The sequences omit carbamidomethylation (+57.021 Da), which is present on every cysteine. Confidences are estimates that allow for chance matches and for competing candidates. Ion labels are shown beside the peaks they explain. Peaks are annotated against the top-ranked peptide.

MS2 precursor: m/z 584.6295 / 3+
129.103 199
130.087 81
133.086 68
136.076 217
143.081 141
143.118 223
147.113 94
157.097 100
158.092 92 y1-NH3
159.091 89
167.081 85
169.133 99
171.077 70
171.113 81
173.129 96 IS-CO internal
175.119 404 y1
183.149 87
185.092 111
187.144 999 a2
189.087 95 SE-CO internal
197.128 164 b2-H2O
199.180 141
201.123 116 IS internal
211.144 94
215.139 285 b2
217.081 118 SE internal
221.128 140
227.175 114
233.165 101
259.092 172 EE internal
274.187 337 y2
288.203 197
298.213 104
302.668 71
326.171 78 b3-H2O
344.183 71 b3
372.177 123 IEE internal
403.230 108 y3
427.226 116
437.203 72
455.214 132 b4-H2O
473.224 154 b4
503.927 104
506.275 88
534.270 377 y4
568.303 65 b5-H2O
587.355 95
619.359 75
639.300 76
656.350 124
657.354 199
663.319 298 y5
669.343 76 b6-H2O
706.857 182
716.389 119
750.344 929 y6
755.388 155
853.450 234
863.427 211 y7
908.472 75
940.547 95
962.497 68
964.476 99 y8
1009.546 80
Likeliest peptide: TIEELTTTISEMEVR
Reliability: 99%
Modified residues: none
Elemental formula: C73H126N18O29S
Calculated mass: 1750.8659 Da
Bond coverage: 11 of 14
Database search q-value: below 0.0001
Protein match: Paramyosin (EmuJ_000763300, A0A068YCY6)
Precursor neutral mass: 1750.867 Da
Order not fixed by the main ion series: T1-I2, L5-T7

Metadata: Sample origin: Echinococcus multilocularis. Digestion of the proteins employed trypsin. These are HCD spectra.